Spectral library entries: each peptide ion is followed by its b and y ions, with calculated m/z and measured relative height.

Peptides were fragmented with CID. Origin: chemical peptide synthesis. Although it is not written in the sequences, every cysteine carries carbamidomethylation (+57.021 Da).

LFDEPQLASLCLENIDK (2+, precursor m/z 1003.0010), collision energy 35
375.22  20 y(3)
376.19  70 b(3)
489.27  170 y(4)
505.23  130 b(4)
602.28  20 b(5)
618.31  130 y(5)
730.34  80 b(6)
731.39  190 y(6)
750.89  580 y(13)(2+)
815.41  90 y(14)(2+)
843.42  240 b(7)
891.42  460 y(7)
914.46  410 b(8)
946.46  20 y(16)(2+)
1091.54  1000 y(9)
1114.58  130 b(10)
1162.58  680 y(10)
1274.61  50 b(11)
1275.66  220 y(11)
1387.69  60 b(12)
1403.72  50 y(12)
1500.77  660 y(13)
1516.74  100 b(13)
1629.82  50 y(14)
1630.78  70 b(14)
1743.86  70 b(15)
1744.84  100 y(15)
1858.89  40 b(16)

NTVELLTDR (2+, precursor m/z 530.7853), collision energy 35
175.12  27 y(1)
216.10  333 b(2)
290.15  107 y(2)
315.17  227 b(3)
391.19  440 y(3)
423.24  67 y(7)(2+)
444.21  160 b(4)
473.76  40 y(8)(2+)
504.28  320 y(4)
557.29  133 b(5)
617.36  267 y(5)
670.38  200 b(6)
746.40  1000 y(6)
771.42  67 b(7)
845.47  827 y(7)
886.45  27 b(8)

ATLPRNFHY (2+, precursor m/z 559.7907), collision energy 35
173.09  10 b(2)
182.08  20 y(1)
319.14  90 y(2)
383.23  50 b(4)
417.21  330 y(6)(2+)
466.21  20 y(3)
469.25  1000 b(8)(2+)
473.75  290 y(7)(2+)
524.27  60 y(8)(2+)
539.33  20 b(5)
653.37  50 b(6)
736.35  10 y(5)
800.44  310 b(7)
833.41  390 y(6)
937.50  50 b(8)
946.49  50 y(7)

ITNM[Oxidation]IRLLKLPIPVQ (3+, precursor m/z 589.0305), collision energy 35
343.20  80 y(3)
550.34  10 b(9)(2+)
606.88  20 b(10)(2+)
645.44  10 y(11)(2+)
655.40  10 b(11)(2+)
711.95  220 b(12)(2+)
760.47  30 b(13)(2+)
775.98  100 y(13)(2+)
810.01  1000 b(14)(2+)
826.50  90 y(14)(2+)
971.57  70 b(8)

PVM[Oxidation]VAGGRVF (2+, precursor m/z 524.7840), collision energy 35
166.09  80 y(1)
197.13  240 b(2)
265.15  40 y(2)
344.16  690 b(3)
392.71  370 b(8)(2+)
421.26  30 y(3)
426.72  170 y(8)(2+)
442.24  1000 b(9)(2+)
443.23  430 b(4)
476.26  130 y(9)(2+)
478.28  180 y(4)
514.27  440 b(5)
535.30  970 y(5)
571.29  70 b(6)
606.34  950 y(6)
628.31  20 b(7)
705.40  690 y(7)
784.41  70 b(8)
852.44  760 y(8)
883.48  80 b(9)
951.51  50 y(9)

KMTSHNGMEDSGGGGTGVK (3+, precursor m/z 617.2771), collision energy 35
231.14  26 y(5)(2+)
293.14  13 b(5)(2+)
303.20  39 y(3)
350.17  52 b(6)(2+)
360.19  39 y(9)(2+)
361.19  26 b(3)
378.68  117 b(7)(2+)
417.70  26 y(10)(2+)
444.20  182 b(8)(2+)
448.22  26 b(4)
461.27  78 y(5)
482.22  39 y(11)(2+)
508.72  442 b(9)(2+)
518.29  130 y(6)
547.74  78 y(12)(2+)
566.23  779 b(10)(2+)
575.31  442 y(7)
576.25  169 y(13)(2+)
585.28  247 b(5)
609.75  299 b(11)(2+)
632.34  584 y(8)
633.27  247 y(14)(2+)
638.26  195 b(12)(2+)
666.77  78 b(13)(2+)
695.28  65 b(14)(2+)
699.32  39 b(6)
701.80  91 y(15)(2+)
719.37  636 y(9)
723.79  26 b(15)(2+)
745.32  117 y(16)(2+)
756.35  65 b(7)
774.31  65 b(16)(2+)
795.84  403 y(17)(2+)
802.83  65 b(17)(2+)
834.40  506 y(10)
852.36  221 b(18)(2+)
861.36  1000 y(18)(2+)
887.39  104 b(8)
963.44  299 y(11)
1016.43  39 b(9)
1094.48  39 y(12)
1131.46  26 b(10)
1151.50  78 y(13)
1265.54  39 y(14)

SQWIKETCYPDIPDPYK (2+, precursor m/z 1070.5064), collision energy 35
310.18  20 y(2)
402.18  260 b(3)
407.23  700 y(3)
515.26  130 b(4)
522.26  50 y(4)
598.77  10 b(9)(2+)
619.31  660 y(5)
634.29  10 y(10)(2+)
643.36  40 b(5)
732.39  860 y(6)
772.40  280 b(6)
809.88  10 b(13)(2+)
813.38  170 y(13)(2+)
847.42  60 y(7)
869.92  90 y(14)(2+)
873.45  120 b(7)
944.47  1000 y(8)
962.96  530 y(15)(2+)
997.45  20 b(16)(2+)
1026.99  70 y(16)(2+)
1033.48  160 b(8)
1107.54  280 y(9)
1196.54  460 b(9)
1267.57  260 y(10)
1293.59  20 b(10)
1368.61  610 y(11)
1408.62  750 b(11)
1497.66  690 y(12)
1521.70  580 b(12)
1618.76  20 b(13)
1625.75  380 y(13)
1733.78  790 b(14)
1738.84  80 y(14)
1924.91  40 y(15)

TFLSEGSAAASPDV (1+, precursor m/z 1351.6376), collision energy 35
559.27  14 y(6)
630.31  54 y(7)
635.30  14 b(6)
717.34  27 y(8)
722.34  27 b(7)
774.36  81 y(9)
793.37  95 b(8)
864.41  243 b(9)
903.41  68 y(10)
935.45  432 b(10)
990.44  68 y(11)
1022.48  1000 b(11)
1103.52  41 y(12)
1119.53  27 b(12)
1234.56  108 b(13)

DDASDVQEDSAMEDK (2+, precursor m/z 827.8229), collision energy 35
262.14  56 y(2)
302.10  56 b(3)
389.13  83 b(4)
391.18  139 y(3)
504.16  167 b(5)
522.22  306 y(4)
526.71  56 y(9)(2+)
593.26  194 y(5)
603.23  417 b(6)
633.76  56 y(11)(2+)
677.28  111 y(12)(2+)
680.29  306 y(6)
712.80  167 y(13)(2+)
731.28  222 b(7)
770.31  83 y(14)(2+)
795.32  611 y(7)
860.33  139 b(8)
924.36  639 y(8)
975.35  111 b(9)
1052.42  1000 y(9)
1062.39  83 b(10)
1133.42  139 b(11)
1151.49  389 y(10)
1264.46  167 b(12)
1266.52  250 y(11)
1353.55  194 y(12)
1393.51  111 b(13)
1508.53  56 b(14)

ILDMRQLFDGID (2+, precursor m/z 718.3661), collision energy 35
227.18  10 b(2)
304.15  30 y(3)
342.20  40 b(3)
419.18  60 y(4)
473.24  20 b(4)
482.25  20 y(8)(2+)
509.28  10 b(8)(2+)
547.77  10 y(9)(2+)
566.25  200 y(5)
595.31  510 b(10)(2+)
605.28  100 y(10)(2+)
629.34  210 b(5)
651.85  1000 b(11)(2+)
661.82  70 y(11)(2+)
679.33  70 y(6)
757.40  80 b(6)
807.39  50 y(7)
870.49  330 b(7)
963.49  50 y(8)
1017.55  340 b(8)
1094.53  50 y(9)
1132.58  180 b(9)
1189.60  260 b(10)
1209.56  80 y(10)